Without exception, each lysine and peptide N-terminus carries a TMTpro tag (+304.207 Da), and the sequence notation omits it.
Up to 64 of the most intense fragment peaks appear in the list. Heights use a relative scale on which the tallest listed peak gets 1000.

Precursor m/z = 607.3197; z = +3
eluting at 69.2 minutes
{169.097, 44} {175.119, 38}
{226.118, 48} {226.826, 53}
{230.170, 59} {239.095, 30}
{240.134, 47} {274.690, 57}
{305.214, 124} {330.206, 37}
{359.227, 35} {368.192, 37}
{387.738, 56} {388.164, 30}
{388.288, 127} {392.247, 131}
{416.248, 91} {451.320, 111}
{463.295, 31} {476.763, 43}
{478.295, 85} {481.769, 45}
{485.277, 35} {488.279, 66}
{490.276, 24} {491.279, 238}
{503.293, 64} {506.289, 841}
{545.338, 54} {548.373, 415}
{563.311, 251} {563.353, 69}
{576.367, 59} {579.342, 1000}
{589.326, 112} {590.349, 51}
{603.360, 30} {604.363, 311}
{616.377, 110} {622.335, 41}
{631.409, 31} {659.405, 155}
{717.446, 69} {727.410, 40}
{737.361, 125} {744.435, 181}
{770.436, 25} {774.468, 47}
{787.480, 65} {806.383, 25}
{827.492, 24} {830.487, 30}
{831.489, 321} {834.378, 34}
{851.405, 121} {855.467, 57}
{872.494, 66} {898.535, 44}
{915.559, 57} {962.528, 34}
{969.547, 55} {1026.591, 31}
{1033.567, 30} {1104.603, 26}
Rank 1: WMDNPQQLNTLR
Assignment confidence: 99%
Could also be: none close
Bond coverage: 8 of 11 | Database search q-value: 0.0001 | Neutral mass: 1818.937 Da | Order not shown by the fragments: W1-M2, N9-L11
Peaks accounted for:
- y1, 175.119
- cleaved tag, 305.214
- a1, 463.295
- y8-NH3++, 476.763
- y8++, 485.277
- y4, 503.293
- y5, 616.377
- b2, 622.335
- y6-NH3, 727.410
- b3, 737.361
- y6, 744.435
- b4-NH3, 834.378
- b4, 851.405
- y7-NH3, 855.467
- y7, 872.494
- y8, 969.547
Apparently also in the isolation window: GEILGGMAAVEQPEKPAAQPK, 5+, precursor 607.55. Ions: y1 451.320, b2 491.279, y2 548.373, b3 604.363, b4 717.446, b5 774.468, b6 831.489, y6 915.559, b7 962.528, b8 1033.567, b9 1104.603

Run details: The peptides come from proteins digested with trypsin. Analysis was carried out on Orbitrap Fusion Lumos.